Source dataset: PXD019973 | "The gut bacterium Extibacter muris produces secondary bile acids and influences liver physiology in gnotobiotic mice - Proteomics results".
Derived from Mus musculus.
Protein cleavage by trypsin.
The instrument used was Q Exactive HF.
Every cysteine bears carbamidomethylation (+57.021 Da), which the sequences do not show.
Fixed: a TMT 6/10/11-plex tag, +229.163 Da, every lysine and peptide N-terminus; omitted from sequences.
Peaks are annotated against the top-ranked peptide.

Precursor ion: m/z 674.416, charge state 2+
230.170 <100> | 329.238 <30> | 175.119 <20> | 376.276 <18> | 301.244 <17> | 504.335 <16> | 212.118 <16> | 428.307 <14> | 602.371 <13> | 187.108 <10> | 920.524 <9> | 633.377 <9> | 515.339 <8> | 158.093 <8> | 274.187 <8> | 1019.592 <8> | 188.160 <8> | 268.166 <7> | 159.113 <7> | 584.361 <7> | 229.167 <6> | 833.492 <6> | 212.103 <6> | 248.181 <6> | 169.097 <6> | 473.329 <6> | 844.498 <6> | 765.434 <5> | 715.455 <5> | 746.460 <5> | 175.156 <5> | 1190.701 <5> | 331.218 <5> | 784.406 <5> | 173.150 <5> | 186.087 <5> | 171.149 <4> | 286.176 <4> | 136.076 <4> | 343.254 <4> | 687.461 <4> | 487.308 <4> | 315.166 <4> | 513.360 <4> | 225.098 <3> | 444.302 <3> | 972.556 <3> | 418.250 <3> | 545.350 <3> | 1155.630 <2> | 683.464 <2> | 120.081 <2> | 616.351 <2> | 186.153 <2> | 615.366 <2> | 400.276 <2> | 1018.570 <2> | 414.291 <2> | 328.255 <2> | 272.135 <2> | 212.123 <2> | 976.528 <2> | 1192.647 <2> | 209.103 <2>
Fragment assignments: 230.17 whole tag, 329.24 b1, 376.28 y1, 301.24 a1, 504.34 y2, 428.31 b2, 602.37 b4, 920.52 y6, 633.38 y3, 515.34 b3, 1019.59 y7, 584.36 b4-H2O, 833.49 y5, 844.50 b6, 715.46 b5, 746.46 y4, 687.46 a5, 487.31 y2-NH3, 972.56 b7, 616.35 y3-NH3, 615.37 y3-H2O
First choice: VVSSIEQK
Estimated confidence: very strong, 99%
Other contenders: none
Mods: only the fixed ones; Chemical formula: C54[13C]8H108N12[15N]2O18; Calculated mass: 1346.8175 Da; Intensity explained: 58%; Cleavages seen: 7 of 7; Measured neutral mass: 1346.817 Da; Residues whose order the peaks leave open: none